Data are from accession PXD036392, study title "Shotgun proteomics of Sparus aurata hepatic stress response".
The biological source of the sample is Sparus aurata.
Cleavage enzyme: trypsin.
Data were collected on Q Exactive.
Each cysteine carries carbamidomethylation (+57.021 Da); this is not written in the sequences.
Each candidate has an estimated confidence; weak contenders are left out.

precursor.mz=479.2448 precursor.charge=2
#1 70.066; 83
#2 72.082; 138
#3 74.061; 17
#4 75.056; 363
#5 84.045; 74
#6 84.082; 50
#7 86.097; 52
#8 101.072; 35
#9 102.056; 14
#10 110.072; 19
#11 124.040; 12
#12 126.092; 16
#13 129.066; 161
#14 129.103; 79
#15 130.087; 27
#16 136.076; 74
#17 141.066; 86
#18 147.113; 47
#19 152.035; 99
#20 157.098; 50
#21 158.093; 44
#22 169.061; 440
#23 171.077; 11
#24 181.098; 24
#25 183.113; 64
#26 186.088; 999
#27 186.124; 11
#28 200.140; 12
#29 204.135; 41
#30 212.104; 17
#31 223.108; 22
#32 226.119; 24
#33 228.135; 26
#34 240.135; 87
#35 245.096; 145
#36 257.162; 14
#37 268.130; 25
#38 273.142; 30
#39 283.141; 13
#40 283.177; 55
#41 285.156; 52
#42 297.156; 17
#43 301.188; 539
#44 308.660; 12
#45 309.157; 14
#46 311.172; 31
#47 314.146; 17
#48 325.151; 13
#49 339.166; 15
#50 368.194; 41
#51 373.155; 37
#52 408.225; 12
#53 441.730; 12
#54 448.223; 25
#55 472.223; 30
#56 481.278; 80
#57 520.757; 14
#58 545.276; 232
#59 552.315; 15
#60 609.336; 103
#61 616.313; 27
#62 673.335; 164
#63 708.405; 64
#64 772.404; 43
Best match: GQVGAPM[Oxidation]PGK - 99%
Modifications: oxidation on M7
Formula: C40H68N12O13S
Explained intensity: 77%
Backbone bonds with an ion: 8 of 9
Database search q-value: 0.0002
From protein: Pyruvate carboxylase (PC, A0A671YZ76)
Protein positions: 1117-1126
Taxon: Sparus aurata
Identified fragments: 147.11 y1, 204.14 y2, 301.19 y3, 448.22 y4, 545.28 y5, 273.14 y5 2+, 616.31 y6, 308.66 y6 2+, 673.34 y7, 772.40 y8, 186.09 b2, 285.16 b3, 129.10 y1-H2O, 130.09 y1-NH3, 186.12 y2-H2O, 283.18 y3-H2O, 481.28 y5-CH4SO, 552.32 y6-CH4SO, 609.34 y7-CH4SO, 708.41 y8-CH4SO, 169.06 b2-NH3, 268.13 b3-NH3, 325.15 b4-NH3, 158.09 a2, 257.16 a3, 129.07 internal GA, 157.10 internal VG, 200.14 internal QV-CO, 226.12 internal GAP, 228.14 internal QV, 245.10 internal PM[Oxidation], 373.16 internal GAPM[Oxidation], 70.07 immonium P, 72.08 immonium V, 84.05 immonium Q-NH3, 84.08 immonium K-NH3, 101.07 immonium Q